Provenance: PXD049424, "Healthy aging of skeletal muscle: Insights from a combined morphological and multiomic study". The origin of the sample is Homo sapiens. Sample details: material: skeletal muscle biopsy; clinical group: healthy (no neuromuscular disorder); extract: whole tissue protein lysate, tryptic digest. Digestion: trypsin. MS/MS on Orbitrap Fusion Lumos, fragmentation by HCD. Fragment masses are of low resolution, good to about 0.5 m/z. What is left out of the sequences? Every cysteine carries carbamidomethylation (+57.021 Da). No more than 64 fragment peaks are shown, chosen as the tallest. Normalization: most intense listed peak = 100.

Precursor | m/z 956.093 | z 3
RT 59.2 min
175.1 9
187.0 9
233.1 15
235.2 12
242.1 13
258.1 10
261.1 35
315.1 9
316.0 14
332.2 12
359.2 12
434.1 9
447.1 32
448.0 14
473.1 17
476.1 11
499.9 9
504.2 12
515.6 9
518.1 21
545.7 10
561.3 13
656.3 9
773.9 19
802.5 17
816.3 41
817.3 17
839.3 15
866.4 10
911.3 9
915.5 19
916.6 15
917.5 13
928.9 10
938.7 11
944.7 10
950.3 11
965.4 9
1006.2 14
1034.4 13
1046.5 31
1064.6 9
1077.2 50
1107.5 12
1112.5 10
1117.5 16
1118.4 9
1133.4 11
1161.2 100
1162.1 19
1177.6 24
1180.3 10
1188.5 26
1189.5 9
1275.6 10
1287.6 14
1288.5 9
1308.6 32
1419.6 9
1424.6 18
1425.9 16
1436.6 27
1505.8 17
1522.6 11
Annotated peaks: [(175.1, "y1"), (233.1, "a2"), (261.1, "b2"), (332.2, "b3"), (359.2, "y3"), (447.1, "b4"), (816.3, "y7"), (817.3, "y7 iso1"), (866.4, "b17-H2O++"), (911.3, "b18++"), (915.5, "y8"), (950.3, "precursor-H2O+++"), (1046.5, "y9"), (1077.2, "y20++"), (1112.5, "y21++"), (1117.5, "y10"), (1118.4, "y10 iso1"), (1161.2, "y22++"), (1188.5, "y11"), (1189.5, "y11 iso1"), (1287.6, "y12"), (1288.5, "y12 iso1"), (1424.6, "y13")]
Interpretation: MEADVPAPACAAEEHVAAMVPACEPSR
Match probability: 99%
Other candidates: nothing close
Modified residues: only the fixed ones
Calculated monoisotopic mass: 2865.2554 Da
Explained intensity: 48%
Bonds covered: 15 of 26
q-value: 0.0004
Source protein: Beta-taxilin (TXLNB, Q8N3L3)
Location: 626-652
Organism: Homo sapiens